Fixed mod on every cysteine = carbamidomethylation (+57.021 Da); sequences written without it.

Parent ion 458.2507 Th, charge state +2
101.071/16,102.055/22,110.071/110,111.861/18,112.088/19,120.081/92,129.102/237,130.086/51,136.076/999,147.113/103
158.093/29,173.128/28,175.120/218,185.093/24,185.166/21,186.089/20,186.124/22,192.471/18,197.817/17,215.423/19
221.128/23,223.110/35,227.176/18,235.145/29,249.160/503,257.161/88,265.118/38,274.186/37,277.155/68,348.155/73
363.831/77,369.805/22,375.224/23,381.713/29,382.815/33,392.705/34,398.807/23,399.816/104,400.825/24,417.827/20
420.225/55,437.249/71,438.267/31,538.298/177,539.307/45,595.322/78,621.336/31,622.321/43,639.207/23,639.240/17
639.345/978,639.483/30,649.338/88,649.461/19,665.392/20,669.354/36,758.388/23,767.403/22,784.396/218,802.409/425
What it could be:
- IYTTYVR: 0.99
Formula: C43H66N10O12
Intensity explained: 69%
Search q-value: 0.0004
Residues the ladder does not order: none
Identified fragments:
136.076 → imm. Y
158.093 → y(1)-NH3
175.120 → y(1)
249.160 → a(2)
257.161 → y(2)-NH3
265.118 → int(YT)
274.186 → y(2)
277.155 → b(2)
392.705 → y(6)-H2O++
420.225 → y(3)-NH3
437.249 → y(3)
538.298 → y(4)
621.336 → y(5)-H2O
622.321 → y(5)-NH3
639.345 → y(5)
784.396 → y(6)-H2O
802.409 → y(6)

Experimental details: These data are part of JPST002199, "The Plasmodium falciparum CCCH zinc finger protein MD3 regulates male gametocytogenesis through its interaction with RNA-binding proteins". BioID proximity labelling in gametocytes, streptavidin enrichment of biotinylated proteins, then LC-MS/MS proteomics. The sample: organism: Plasmodium falciparum. Digestion: trypsin. Fragmentation: HCD.